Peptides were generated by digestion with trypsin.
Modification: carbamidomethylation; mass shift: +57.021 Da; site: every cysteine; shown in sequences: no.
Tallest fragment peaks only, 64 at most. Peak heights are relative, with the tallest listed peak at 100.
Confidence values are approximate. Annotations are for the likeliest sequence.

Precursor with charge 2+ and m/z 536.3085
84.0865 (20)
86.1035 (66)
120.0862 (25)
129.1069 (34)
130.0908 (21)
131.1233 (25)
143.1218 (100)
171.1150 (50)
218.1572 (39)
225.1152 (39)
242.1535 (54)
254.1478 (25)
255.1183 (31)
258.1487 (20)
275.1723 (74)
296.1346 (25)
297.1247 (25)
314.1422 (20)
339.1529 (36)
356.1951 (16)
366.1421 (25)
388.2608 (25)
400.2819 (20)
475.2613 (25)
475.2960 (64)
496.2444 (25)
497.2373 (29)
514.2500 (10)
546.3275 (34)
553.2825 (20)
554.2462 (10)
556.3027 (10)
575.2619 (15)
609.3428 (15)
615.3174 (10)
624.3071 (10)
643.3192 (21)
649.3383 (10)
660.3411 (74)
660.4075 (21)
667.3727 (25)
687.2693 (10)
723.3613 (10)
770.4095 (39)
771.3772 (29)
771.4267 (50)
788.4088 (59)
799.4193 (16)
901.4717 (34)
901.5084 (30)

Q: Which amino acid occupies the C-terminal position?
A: K, lysine.

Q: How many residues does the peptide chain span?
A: A total of 11 residues.

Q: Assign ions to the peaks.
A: 218.1572 y2; 275.1723 y3; 388.2608 y4; 475.2960 y5; 546.3275 y6; 660.3411 y7; 788.4088 y8; 901.5084 y9; 171.1150 b2; 130.0908 y1-NH3; 258.1487 y3-NH3; 643.3192 y7-NH3; 770.4095 y8-H2O; 771.3772 y8-NH3; 143.1218 a2; 242.1535 int LQ; 314.1422 int QNA; 356.1951 int LQN

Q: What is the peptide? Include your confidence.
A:
* AVLQNASLGAK [99%]

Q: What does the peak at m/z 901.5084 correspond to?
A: That's y9 at m/z 901.5084, in other words the last 9 residues (LQNASLGAK), charge 1+.

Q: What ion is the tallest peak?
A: m/z 143.1218 = a2; the first 2 residues (AV), charge 1+, minus CO.

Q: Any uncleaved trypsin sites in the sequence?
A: It has none.

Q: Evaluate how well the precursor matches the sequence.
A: The deviation from the calculated m/z of 536.3115 is -5.6 ppm.